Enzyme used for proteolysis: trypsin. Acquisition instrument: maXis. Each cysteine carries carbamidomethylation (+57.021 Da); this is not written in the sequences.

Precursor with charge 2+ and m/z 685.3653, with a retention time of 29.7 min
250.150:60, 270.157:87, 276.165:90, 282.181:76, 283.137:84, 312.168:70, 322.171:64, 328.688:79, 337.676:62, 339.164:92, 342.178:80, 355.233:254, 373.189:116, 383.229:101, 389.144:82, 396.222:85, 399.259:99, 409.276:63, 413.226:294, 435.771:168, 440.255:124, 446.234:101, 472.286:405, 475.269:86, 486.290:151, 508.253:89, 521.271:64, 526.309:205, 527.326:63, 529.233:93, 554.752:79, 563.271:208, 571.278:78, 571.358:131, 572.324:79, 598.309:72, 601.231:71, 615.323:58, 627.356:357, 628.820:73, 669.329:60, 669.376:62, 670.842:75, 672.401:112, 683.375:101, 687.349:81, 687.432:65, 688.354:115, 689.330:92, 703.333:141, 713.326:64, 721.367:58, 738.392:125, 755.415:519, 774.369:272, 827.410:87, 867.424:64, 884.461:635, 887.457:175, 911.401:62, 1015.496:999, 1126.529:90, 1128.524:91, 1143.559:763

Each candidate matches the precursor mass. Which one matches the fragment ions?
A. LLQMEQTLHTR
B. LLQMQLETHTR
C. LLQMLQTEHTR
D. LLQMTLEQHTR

Best fit: A

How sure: 99%
Fragment annotation: 276.165 is y2 | 355.233 is b3 | 373.189 is int(LQM) | 413.226 is y3 | 508.253 is y8^2 | 526.309 is y4 | 563.271 is y9-H2O^2 | 598.309 is b10^2 | 615.323 is b5 | 627.356 is y5 | 628.820 is y10^2 | 738.392 is y6-NH3 | 755.415 is y6 | 867.424 is y7-NH3 | 884.461 is y7 | 1015.496 is y8 | 1126.529 is y9-NH3 | 1143.559 is y9